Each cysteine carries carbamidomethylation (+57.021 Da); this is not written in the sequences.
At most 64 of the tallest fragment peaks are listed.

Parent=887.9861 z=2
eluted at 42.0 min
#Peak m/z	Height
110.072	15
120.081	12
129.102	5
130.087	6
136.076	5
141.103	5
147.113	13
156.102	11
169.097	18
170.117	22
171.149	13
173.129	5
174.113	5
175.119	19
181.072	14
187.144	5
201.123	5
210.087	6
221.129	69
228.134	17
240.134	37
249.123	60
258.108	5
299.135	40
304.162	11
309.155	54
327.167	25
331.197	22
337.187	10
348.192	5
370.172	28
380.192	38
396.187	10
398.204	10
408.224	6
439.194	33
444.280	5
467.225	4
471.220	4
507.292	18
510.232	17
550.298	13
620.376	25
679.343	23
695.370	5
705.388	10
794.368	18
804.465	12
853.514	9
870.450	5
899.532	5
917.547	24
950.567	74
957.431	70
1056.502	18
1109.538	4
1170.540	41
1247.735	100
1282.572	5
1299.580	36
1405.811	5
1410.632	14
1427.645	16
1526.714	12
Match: [+43.0058]-SPAASAPSLPPAAAVLPSK [0.40]
Precursor neutral mass: 1773.958 Da
Ion assignments: y1-H2O at 129.102, y1-NH3 at 130.087, y1 at 147.113, b2-H2O at 210.087, int. PAA at 240.134, b3 at 299.135, int. PAAS at 327.167, y3 at 331.197, int. PPAA at 337.187, b4 at 370.172, int. PAASA at 398.204, int. PPAAA at 408.224, b5-H2O at 439.194, y4 at 444.280, int. PPAAAV at 507.292, b6-H2O at 510.232, y9 at 853.514, y10 at 950.567, y13 at 1247.735, y15 at 1405.811

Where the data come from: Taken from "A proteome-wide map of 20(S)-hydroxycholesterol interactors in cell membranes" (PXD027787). Taxon: Mus musculus. The sample: strain: NIH3T3; material: cell lysate; extract: biotinylated 20(S)-hydroxycholesterol probe pulldown. The peptides result from digestion with trypsin. Note that fragmentation was by HCD.